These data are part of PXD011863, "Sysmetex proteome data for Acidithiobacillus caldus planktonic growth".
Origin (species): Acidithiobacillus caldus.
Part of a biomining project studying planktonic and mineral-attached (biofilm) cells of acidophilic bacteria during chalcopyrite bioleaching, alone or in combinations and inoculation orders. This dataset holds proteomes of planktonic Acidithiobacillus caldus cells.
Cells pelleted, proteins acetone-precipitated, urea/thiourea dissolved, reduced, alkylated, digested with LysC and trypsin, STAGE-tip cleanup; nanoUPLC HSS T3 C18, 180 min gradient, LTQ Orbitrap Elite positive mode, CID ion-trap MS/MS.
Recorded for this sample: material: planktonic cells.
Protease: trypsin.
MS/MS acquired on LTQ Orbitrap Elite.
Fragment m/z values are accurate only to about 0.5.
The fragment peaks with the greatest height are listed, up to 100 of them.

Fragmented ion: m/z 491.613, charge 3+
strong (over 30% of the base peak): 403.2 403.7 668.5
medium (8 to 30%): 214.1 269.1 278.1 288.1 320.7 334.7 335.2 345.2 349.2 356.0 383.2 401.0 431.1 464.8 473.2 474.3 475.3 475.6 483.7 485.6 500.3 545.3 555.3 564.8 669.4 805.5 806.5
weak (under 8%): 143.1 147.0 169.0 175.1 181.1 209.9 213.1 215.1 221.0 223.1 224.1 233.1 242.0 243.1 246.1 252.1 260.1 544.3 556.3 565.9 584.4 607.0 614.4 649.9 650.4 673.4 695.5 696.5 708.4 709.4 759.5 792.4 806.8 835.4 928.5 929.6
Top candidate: GRIEVLPYAEVAR
Assignment confidence: 99%
Other candidates: none found
Chemical formula: C66H109N19O19
Intensity explained: 67%
Bonds covered: 9 of 12
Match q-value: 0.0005
Measured neutral mass: 1471.817 Da
Peak identities: 175.1: y1; 214.1: b2; 278.1: b5 2+; 334.7: b6 2+; 345.2: y3; 383.2: b7 2+; 403.2: y7 2+; 464.8: b8 2+; 474.3: y4; 475.3: y4 13C; 485.6: precursor-H2O 3+; 500.3: b9 2+ or y9-H2O 2+; 545.3: y5; 555.3: b5; 556.3: b5 13C; 564.8: b10 2+ or y10-H2O 2+; 614.4: b11 2+; 649.9: b12 2+; 668.5: b6; 669.4: b6 13C; 805.5: y7; 806.5: y7 13C; 928.5: b8; 929.6: b8 13C